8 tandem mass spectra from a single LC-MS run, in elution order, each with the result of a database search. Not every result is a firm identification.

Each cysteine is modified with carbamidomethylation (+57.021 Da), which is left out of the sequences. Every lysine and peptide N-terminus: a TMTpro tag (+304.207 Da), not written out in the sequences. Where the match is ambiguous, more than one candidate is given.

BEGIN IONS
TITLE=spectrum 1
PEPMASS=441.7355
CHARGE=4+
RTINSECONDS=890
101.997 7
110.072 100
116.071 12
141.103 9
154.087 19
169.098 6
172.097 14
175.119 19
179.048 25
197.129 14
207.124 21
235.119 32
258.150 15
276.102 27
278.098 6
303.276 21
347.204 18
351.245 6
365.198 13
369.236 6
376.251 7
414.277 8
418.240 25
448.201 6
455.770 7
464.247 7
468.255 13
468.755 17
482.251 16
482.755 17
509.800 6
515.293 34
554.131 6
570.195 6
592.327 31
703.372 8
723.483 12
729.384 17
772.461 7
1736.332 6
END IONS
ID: ATDHPHPSTPATAR at M+1
Assignment confidence: secure
Runners-up: none close
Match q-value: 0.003
Peak identities: immonium H 110.07; y5 515.29; internal-HP 235.12; b3 592.33; y4 418.24; internal-HP-CO 207.12; y1 175.12; y3 347.20; b4 729.38; b6^2 13C 482.76; b6^2 482.25; y5^2 258.15; b4^2 365.20; internal-PA-CO 141.10; y7 703.37; b1 376.25; internal-PA 169.10

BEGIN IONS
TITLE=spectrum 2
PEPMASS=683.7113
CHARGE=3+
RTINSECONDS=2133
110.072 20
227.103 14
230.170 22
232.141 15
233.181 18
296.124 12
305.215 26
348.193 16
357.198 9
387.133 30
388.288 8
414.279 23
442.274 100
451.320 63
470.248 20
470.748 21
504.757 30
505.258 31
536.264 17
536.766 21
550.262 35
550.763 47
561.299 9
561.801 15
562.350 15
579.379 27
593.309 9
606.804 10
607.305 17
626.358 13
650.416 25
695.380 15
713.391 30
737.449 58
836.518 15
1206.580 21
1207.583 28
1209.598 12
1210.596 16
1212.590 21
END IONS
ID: HPSSPECLVSAQK at M+1
Assignment confidence: secure
Runners-up: none close
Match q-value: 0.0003
Peak identities: b1 442.27; y1 451.32; y4 737.45; b7^2 13C 550.76; b7^2 550.26; internal-PEC 387.13; b4 713.39; y2 579.38; whole tag 305.22; y3 650.42; a1 414.28; b6^2 13C 470.75; b8 1212.59; immonium H 110.07; b6^2 470.25; b8^2 13C 607.31; b4-H2O^2 348.19; y2-NH3 562.35; y5 836.52; b4-H2O 695.38; internal-PE 227.10; b3 626.36; b8^2 606.80; b4^2 357.20

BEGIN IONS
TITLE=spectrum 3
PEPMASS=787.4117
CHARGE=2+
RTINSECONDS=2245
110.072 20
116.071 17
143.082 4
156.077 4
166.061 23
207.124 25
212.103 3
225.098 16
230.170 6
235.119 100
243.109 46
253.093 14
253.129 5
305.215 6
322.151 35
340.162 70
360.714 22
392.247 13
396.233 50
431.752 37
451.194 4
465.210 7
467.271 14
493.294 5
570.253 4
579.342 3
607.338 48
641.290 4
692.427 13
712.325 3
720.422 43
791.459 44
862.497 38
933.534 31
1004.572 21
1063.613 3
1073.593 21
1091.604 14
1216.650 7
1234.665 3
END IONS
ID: STNIAAAASE[Methyl]PHS
Assignment confidence: probable
Runners-up: none close
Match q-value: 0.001
Peak identities: internal-PH 235.12; y3 340.16; b3 607.34; y2 243.11; b5 791.46; b4 720.42; b6 862.50; y3-H2O 322.15; b7 933.53; internal-PH-CO 207.12; b8 1004.57; b9-H2O 1073.59; immonium H 110.07; y2-H2O 225.10; b9 1091.60; a4 692.43; b1 392.25; y4-H2O 465.21; b10-H2O 1216.65; whole tag 305.22; b2 493.29; y6 641.29; y5 570.25; internal-AA 143.08; a3 579.34; b10 1234.67; a9 1063.61; y7 712.33

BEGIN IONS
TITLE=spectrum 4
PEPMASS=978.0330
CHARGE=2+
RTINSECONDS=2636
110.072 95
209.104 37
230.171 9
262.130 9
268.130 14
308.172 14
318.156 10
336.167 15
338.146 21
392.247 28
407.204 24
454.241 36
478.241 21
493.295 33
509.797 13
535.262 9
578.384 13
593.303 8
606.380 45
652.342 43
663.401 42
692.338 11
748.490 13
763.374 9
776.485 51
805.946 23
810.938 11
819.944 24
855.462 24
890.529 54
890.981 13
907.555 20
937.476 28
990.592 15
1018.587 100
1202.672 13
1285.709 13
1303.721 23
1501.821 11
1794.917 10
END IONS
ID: STIGLNQPSTPTHAAGV
Assignment confidence: secure
Runners-up: none close
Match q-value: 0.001
Cleavage: one end was not made by the enzyme
Peak identities: b7 1018.59; immonium H 110.07; b6 890.53; b5 776.49; b3 606.38; y7 652.34; b4 663.40; internal-HA 209.10; y5 454.24; b2 493.30; y10 937.48; b1 392.25; internal-PTHA 407.20; b14^2 855.46; b13^2 819.94; b10 1303.72; internal-PTHAA 478.24; a7 990.59; internal-PTH 336.17; a3 578.38; b10-H2O 1285.71; b15^2 890.98; b9 1202.67; a5 748.49; b12 1501.82; b13-H2O^2 810.94; internal-PTH-H2O 318.16; internal-PTHAAG 535.26

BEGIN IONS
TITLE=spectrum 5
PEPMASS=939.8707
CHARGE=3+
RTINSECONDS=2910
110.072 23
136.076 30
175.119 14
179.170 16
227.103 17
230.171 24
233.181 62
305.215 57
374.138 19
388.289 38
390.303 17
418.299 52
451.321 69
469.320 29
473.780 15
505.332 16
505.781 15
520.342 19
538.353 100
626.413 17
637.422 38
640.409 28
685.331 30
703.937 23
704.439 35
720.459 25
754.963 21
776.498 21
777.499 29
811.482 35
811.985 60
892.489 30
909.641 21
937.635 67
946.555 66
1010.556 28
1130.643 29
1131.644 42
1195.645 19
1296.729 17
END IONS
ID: LSKPPFQTNPSPEM[Oxidation]VSK at M+2
Assignment confidence: secure
Runners-up: none close
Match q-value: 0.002
Peak identities: y2 538.35; y1 451.32; b3 937.64; y6-CH4SO 946.56; b9^2 13C 811.99; whole tag 305.22; b1 418.30; y8-CH4SO 13C 1131.64; y3 637.42; b9^2 811.48; b7^2 13C 704.44; internal-PPFQTN 685.33; b3^2 469.32; y8-CH4SO 1130.64; y6 1010.56; y4-CH4SO 720.46; b7^2 703.94; a3 909.64; internal-PEM[Oxidation] 374.14; y2-H2O 520.34; a1 390.30; internal-PE 227.10; b2 505.33; y6-CH4SO^2 473.78; y6^2 505.78

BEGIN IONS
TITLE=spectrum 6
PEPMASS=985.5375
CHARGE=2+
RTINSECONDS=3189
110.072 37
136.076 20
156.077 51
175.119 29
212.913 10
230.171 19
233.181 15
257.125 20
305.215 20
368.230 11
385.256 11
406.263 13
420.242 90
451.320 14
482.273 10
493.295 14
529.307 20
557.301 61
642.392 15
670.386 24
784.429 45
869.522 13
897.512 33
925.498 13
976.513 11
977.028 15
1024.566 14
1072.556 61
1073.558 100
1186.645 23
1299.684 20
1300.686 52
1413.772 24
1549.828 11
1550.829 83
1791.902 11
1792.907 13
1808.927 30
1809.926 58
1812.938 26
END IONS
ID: DHINLPGFSGQNPLR at M+1
Assignment confidence: secure
Runners-up: none close
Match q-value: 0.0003
Peak identities: y10 13C 1073.56; b1 420.24; y14 13C 1550.83; b2 557.30; y10 1072.56; y12 13C 1300.69; b4 784.43; immonium H 110.07; b5 897.51; y1 175.12; b3 670.39; whole tag 305.22; y12 1299.68; a2 529.31; a3 642.39; a5 869.52; y3-NH3 368.23; prec-NH3^2 976.51; y3 385.26; y14 1549.83; y4-NH3 482.27

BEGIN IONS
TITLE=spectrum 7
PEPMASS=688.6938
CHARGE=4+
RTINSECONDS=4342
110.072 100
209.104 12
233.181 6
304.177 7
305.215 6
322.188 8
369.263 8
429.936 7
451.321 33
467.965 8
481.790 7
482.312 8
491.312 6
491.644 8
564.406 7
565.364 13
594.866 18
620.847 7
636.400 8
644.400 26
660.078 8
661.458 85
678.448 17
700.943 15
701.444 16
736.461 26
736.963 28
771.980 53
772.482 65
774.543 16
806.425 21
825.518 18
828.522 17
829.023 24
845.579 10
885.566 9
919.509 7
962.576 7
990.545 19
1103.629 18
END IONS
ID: KPEPQVLAALLHALPLK at M+1
Assignment confidence: secure
Runners-up: none close
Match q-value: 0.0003
Peak identities: immonium H 110.07; y3 661.46; b9^2 13C 772.48; b9^2 771.98; y1 451.32; b8^2 13C 736.96; b8^2 736.46; b6^2 644.40; b10^2 13C 829.02; b5^2 594.87; b10^2 828.52; y4 774.54; b7^2 13C 701.44; b7^2 700.94; internal-HA 209.10; y5 845.58; b3^2 482.31; b1^2 369.26; internal-LHA 322.19; y2 564.41; whole tag 305.22

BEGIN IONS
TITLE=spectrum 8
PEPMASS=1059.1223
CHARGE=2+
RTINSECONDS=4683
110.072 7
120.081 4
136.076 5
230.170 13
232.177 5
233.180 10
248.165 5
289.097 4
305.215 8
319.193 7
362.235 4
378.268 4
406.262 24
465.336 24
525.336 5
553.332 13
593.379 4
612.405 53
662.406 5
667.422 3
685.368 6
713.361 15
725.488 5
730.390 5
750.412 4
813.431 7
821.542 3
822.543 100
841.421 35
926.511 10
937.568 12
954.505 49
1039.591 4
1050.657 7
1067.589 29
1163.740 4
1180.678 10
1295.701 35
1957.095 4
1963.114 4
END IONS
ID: unknown

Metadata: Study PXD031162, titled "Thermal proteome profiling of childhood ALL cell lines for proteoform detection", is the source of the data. Sample source (organism): Homo sapiens. Experimental condition: material: cells; health: childhood B cell precursor acute lymphoblastic leukemia; extract: soluble protein after heat treatment; fraction: 55. The proteins were cleaved with trypsin. Precursors were fragmented using HCD; instrument: Q Exactive HF.